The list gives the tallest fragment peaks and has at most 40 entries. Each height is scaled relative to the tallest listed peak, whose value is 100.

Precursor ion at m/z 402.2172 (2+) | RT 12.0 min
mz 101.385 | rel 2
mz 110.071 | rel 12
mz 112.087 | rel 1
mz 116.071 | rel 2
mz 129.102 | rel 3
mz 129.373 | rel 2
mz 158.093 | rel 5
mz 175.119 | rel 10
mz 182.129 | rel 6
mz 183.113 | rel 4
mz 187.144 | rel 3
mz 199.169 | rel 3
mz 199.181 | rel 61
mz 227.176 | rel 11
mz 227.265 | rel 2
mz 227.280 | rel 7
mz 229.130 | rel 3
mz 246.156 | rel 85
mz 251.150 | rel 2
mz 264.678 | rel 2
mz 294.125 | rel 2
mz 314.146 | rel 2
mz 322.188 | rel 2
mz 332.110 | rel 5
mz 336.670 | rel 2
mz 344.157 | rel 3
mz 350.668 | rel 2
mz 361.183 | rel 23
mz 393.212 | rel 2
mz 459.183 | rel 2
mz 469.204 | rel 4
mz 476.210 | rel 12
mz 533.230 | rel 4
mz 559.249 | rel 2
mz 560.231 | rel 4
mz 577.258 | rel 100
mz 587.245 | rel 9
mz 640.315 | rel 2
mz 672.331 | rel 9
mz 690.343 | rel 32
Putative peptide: LLTDDAR - 99%
Mass error: +1.7 ppm
Backbone bonds with an ion: 6 of 6
Peptide ends: one end was not made by the enzyme
What each peak is: 112.09 (imm. R-NH3), 158.09 (y1-NH3), 175.12 (y1), 199.18 (a2), 227.18 (b2), 229.13 (y2-NH3), 246.16 (y2), 332.11 (internal TDD), 336.67 (y6-H2O++), 344.16 (y3-NH3), 361.18 (y3), 393.21 (precursor-H2O++), 459.18 (y4-NH3), 476.21 (y4), 559.25 (y5-H2O), 560.23 (y5-NH3), 577.26 (y5), 672.33 (y6-H2O), 690.34 (y6)

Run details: Digestion was done with trypsin. These are HCD spectra.